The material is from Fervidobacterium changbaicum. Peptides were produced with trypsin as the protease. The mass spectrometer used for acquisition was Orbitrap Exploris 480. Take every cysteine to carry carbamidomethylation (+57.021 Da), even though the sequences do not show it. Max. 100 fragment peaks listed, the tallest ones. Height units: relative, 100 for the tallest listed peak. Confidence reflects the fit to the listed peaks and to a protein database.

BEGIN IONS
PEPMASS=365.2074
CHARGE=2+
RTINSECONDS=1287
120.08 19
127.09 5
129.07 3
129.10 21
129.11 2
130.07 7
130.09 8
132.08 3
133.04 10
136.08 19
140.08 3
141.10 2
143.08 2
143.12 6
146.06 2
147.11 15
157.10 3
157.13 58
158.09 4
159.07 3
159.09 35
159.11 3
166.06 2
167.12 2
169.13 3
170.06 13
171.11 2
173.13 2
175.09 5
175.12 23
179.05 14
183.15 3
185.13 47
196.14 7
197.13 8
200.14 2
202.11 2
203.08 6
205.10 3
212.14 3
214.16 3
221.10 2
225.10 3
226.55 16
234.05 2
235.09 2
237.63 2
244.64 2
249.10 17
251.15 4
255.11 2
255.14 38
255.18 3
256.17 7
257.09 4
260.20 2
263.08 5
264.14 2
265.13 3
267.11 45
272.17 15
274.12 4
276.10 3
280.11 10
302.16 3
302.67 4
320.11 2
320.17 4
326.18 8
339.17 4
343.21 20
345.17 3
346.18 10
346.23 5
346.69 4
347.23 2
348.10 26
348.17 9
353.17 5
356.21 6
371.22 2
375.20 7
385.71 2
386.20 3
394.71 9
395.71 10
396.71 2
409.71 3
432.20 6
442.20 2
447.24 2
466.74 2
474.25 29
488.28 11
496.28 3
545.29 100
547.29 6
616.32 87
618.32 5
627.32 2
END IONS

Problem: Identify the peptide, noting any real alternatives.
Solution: IAAMAPR, 99%

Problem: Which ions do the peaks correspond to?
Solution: y1 +R 175.12, y2 +P 272.17, y3 +A 343.21, y4 +M 474.25, y4^2 237.63, y5 +A 545.29, y6 +A 616.32, b2 +IA 185.13, b3 +A 256.17, y1-NH3 158.09, y2-NH3 255.14, y3-NH3 326.18, b2-H2O 167.12, a2 157.13, int. AA 143.08, int. AM-CO 175.09, int. AM 203.08, int. AAM 274.12, immonium R 129.11

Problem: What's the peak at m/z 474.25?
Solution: m/z 474.25 = y4; the last 4 residues (MAPR), charge 1+.

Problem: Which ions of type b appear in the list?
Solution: b2 and b3.